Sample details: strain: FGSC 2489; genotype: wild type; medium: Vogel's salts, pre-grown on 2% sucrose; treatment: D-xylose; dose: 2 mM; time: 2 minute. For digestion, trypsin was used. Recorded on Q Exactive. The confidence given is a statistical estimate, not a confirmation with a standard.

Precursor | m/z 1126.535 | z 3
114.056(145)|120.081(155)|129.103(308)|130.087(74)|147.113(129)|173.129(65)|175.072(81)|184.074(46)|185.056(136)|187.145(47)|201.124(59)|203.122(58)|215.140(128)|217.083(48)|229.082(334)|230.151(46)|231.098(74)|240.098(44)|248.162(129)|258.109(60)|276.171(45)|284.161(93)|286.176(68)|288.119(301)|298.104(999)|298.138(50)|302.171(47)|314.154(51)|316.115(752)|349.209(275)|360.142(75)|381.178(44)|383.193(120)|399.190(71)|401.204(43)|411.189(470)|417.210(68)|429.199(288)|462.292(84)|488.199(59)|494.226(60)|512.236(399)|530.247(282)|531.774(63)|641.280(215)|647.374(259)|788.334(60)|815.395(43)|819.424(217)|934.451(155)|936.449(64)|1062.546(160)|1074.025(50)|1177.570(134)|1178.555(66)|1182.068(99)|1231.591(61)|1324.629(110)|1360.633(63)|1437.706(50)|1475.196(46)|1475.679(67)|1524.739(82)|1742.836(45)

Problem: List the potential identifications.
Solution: [+42.0106]-ADSLTEEQVSEFKEAFSLFDKDGDGQITTK (0.99)

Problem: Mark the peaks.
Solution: 114.056 (b1), 120.081 (F immonium), 129.103 (y1-H2O), 130.087 (y1-NH3), 147.113 (y1), 173.129 (internal-SL-CO), 187.145 (internal-LT-CO), 201.124 (internal-SL), 215.140 (internal-LT), 217.083 (internal-SE), 229.082 (b2), 230.151 (y2-H2O), 231.098 (internal-TE), 240.098 (internal-EQ-H2O), 248.162 (y2), 258.109 (internal-EQ), 276.171 (internal-FK), 284.161 (internal-SLT-H2O), 288.119 (a3), 298.104 (b3-H2O), 302.171 (internal-SLT), 316.115 (b3), 349.209 (y3), 360.142 (internal-TEE), 401.204 (y8-H2O++), 411.189 (b4-H2O), 429.199 (b4), 462.292 (y4), 488.199 (internal-TEEQ), 512.236 (b5-H2O), 530.247 (b5), 531.774 (y10++), 641.280 (b6-H2O), 647.374 (y6), 788.334 (b7), 819.424 (y8), 934.451 (y9), 936.449 (y17++), 1062.546 (y10), 1074.025 (y19++), 1177.570 (y11), 1182.068 (y21++), 1231.591 (y22++), 1324.629 (y12), 1437.706 (y13), 1475.196 (y26++), 1524.739 (y14), 1742.836 (y16)